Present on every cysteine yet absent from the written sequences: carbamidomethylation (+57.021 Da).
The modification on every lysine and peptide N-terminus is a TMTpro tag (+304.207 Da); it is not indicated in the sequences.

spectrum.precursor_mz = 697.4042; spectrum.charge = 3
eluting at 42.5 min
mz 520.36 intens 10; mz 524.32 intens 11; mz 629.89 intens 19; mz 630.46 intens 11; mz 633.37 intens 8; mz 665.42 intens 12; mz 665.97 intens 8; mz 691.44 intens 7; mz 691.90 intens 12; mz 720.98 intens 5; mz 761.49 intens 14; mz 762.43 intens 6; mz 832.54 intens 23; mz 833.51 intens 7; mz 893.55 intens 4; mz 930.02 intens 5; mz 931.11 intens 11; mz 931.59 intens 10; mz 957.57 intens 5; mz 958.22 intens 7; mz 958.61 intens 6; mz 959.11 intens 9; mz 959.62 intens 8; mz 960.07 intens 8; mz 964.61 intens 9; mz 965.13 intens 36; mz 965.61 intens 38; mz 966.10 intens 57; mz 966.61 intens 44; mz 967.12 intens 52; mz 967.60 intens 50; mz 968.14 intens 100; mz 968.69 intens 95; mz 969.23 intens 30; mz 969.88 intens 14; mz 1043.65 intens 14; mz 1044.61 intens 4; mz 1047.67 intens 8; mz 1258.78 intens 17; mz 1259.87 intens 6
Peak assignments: 1047.67: y6; 524.32: y6++; 1258.78: y8; 629.89: y8++; 665.42: y9++; 520.36: b2; 633.37: b3; 761.49: b4; 832.54: b5; 1043.65: b7; 958.61: b12++; 691.44: parent-H2O+++; 762.43: b4 iso1; 833.51: b5 iso1; 1044.61: b7 iso1; 1259.87: y8 iso1
ID: SQIQAPNPKQQSR (almost certain, 99%)
Precursor error: +0.9 ppm | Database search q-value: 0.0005

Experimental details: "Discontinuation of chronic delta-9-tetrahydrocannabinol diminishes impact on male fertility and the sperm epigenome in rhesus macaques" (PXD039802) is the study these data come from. The sample was sourced from Macaca mulatta. Adult male rhesus macaques consumed daily THC edibles with stepwise dose increases, then stopped THC; each animal served as its own control. Seminal fluid was sampled before THC, at moderate and heavy THC doses, and after discontinuation, and compared by TMT quantitative proteomics. Conditions of this sample: run type: fraction series; material: seminal fluid; mixed conditions: pre-THC, moderate THC, heavy THC and post-discontinuation samples plus pooled reference. Digested with trypsin. Measured on Orbitrap Fusion. The fragment scans are low resolution (about ±0.5 m/z).